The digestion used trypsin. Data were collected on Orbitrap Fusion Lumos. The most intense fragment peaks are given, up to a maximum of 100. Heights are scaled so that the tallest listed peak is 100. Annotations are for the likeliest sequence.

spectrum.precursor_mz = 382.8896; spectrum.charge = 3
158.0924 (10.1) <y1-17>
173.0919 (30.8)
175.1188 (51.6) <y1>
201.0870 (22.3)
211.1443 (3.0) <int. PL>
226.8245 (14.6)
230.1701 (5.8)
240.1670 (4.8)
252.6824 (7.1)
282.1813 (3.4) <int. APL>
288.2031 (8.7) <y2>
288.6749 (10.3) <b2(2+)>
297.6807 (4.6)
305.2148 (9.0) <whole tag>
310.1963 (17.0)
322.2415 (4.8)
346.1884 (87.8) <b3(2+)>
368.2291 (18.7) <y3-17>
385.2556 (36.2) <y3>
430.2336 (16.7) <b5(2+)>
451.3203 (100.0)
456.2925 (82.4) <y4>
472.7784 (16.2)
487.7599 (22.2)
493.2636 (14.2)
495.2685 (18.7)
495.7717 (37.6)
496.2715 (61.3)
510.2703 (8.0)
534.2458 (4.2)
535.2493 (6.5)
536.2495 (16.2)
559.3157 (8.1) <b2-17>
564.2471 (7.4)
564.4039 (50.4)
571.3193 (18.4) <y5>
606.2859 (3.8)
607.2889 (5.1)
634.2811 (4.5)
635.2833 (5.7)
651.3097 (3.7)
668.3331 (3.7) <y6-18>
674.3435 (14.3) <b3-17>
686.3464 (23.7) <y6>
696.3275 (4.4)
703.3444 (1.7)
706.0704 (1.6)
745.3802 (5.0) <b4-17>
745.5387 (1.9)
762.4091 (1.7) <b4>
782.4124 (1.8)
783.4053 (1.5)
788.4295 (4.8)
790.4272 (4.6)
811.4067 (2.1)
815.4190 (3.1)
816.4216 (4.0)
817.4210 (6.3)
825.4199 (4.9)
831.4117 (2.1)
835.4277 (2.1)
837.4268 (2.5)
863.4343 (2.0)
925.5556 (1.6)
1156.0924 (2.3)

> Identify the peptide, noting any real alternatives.
(+304.21)-RDDAPLR (0.99)